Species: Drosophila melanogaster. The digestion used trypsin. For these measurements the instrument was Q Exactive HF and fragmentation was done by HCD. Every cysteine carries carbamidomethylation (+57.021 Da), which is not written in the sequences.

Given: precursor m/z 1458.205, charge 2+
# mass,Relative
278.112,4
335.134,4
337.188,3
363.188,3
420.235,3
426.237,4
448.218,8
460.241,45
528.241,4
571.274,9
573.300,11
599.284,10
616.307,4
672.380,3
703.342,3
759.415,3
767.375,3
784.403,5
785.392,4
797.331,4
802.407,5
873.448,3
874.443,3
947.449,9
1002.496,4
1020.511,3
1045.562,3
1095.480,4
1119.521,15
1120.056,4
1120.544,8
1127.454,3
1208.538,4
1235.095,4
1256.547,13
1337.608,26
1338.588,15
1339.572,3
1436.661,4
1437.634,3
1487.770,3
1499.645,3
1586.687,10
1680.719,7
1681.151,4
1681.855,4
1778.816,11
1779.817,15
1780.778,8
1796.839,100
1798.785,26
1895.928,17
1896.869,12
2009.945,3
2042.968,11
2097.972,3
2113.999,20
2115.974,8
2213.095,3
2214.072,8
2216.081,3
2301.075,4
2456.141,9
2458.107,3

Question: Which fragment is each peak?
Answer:
  363.188 y3
  460.241 y4
  947.449 y8
  1119.521 y10
  1256.547 y11
  1499.645 y13
  1586.687 y14
  1796.839 y16
  1895.928 y17
  2042.968 y18
  2113.999 y19
  2213.095 y20
  448.218 b4
  616.307 b6
  703.342 b7
  802.407 b8
  873.448 b9
  1020.511 b10
  2214.072 b21
  2456.141 b23
  571.274 y5-18
  1778.816 y16-18
  1779.817 y16-17
  528.241 b5-17
  599.284 b6-17
  784.403 b8-18
  785.392 b8-17
  1002.496 b10-18
  278.112 internal-YN
  335.134 internal-GYN
  426.237 internal-PASVA
  573.300 internal-PASVAF

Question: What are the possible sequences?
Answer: IGYNPASVAFVPISGWHGDNMLEPSEK
Estimated confidence: 0.99

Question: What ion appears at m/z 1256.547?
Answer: Ion y11 is the peak at m/z 1256.547: the last 11 residues (HGDNMLEPSEK), charge 1+.

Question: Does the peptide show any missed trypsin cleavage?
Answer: No missed cleavages.

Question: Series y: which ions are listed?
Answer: y3, y4, y8, y10, y11, y13, y14, y16, y17, y18, y19 and y20.

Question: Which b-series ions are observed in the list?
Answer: b4, b6, b7, b8, b9, b10, b21 and b23.